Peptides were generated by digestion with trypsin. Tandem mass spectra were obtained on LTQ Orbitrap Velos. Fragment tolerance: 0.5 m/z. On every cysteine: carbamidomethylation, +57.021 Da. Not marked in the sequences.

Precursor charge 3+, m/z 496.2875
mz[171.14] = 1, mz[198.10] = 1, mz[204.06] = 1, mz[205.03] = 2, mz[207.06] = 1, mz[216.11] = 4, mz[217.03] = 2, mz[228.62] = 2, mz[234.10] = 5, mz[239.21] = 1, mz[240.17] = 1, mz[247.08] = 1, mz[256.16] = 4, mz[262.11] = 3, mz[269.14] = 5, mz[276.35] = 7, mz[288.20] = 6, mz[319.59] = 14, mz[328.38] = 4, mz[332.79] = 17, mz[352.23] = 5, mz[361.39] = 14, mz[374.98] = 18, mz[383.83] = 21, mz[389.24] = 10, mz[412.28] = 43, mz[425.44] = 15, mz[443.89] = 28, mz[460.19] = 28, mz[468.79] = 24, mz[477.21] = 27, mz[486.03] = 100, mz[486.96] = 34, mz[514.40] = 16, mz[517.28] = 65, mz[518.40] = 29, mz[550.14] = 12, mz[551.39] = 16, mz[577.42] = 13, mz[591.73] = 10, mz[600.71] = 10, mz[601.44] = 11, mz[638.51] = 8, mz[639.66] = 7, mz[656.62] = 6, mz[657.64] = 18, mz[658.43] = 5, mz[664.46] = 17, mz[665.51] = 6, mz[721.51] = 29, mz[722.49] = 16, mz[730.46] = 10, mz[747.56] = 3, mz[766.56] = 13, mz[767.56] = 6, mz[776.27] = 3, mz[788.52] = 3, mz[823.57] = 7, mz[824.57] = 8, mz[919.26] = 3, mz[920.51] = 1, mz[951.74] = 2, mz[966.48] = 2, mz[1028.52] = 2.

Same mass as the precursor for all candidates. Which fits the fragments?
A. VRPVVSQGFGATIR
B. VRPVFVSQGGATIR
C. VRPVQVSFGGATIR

VRPVVSQGFGATIR, option A. How many b and y ions does each candidate match? 25 for A, 11 for B and 15 for C.

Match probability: 99%
Peak labels: 256.16 (b2), 276.35 (b5²⁺), 288.20 (y2), 332.79 (y6²⁺), 352.23 (y7-H2O²⁺), 361.39 (y7²⁺), 374.98 (b7-H2O²⁺), 383.83 (b7²⁺), 389.24 (y3), 412.28 (b8²⁺), 425.44 (y8²⁺), 460.19 (y4), 468.79 (y9²⁺), 486.03 (b9²⁺), 514.40 (b10²⁺), 517.28 (y5), 550.14 (b11²⁺), 551.39 (b5), 600.71 (b12²⁺), 638.51 (b6), 664.46 (y6), 665.51 (y6 isotope), 721.51 (y7), 722.49 (y7 isotope), 766.56 (b7), 767.56 (b7 isotope), 823.57 (b8)